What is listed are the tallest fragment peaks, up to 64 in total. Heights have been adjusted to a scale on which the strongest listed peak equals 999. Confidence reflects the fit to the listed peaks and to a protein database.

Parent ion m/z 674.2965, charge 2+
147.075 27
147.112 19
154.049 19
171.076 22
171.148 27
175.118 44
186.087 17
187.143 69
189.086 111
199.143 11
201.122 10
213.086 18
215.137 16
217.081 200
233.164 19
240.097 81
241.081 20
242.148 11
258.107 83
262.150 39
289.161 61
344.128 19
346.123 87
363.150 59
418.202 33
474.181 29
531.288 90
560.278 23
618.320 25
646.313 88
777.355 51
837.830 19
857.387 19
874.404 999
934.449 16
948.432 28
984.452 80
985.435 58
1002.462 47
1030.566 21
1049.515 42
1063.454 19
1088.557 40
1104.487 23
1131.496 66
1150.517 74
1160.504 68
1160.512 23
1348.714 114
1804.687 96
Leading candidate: SEEQPMDLENR, probability 99%
Mods: none | Theoretical neutral mass: 1346.5772 Da | Mass error: +0.9 ppm | Share of listed intensity explained: 68% | Taxon: Homo sapiens | Observed mass: 1346.578 Da | Order not fixed by the main ion series: S1-E2
Peak assignments:
* 175.118 = y1
* 289.161 = y2
* 418.202 = y3
* 531.288 = y4
* 646.313 = y5
* 777.355 = y6
* 874.404 = y7
* 1002.462 = y8
* 1131.496 = y9
* 217.081 = b2
* 346.123 = b3
* 474.181 = b4
* 984.452 = y8-H2O
* 985.435 = y8-NH3
* 189.086 = a2
* 240.097 = int EQ-H2O
* 258.107 = int EQ
* 344.128 = int PMD

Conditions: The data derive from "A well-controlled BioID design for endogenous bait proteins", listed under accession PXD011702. The sample under study is from Homo sapiens. The sample: strain: HCT116; material: cells; treatment: doxorubicin and biotin; dose: doxorubicin 1 µM; biotin 50 µM; time: 24 h; medium: McCoy's 5A with dialyzed FBS; extract: streptavidin enrichment of biotinylated proteins. Proteins were digested with trypsin. Spectra from Q Exactive. The peak lists were processed by MaxQuant, which moves fragments of known charge to their 1+ m/z.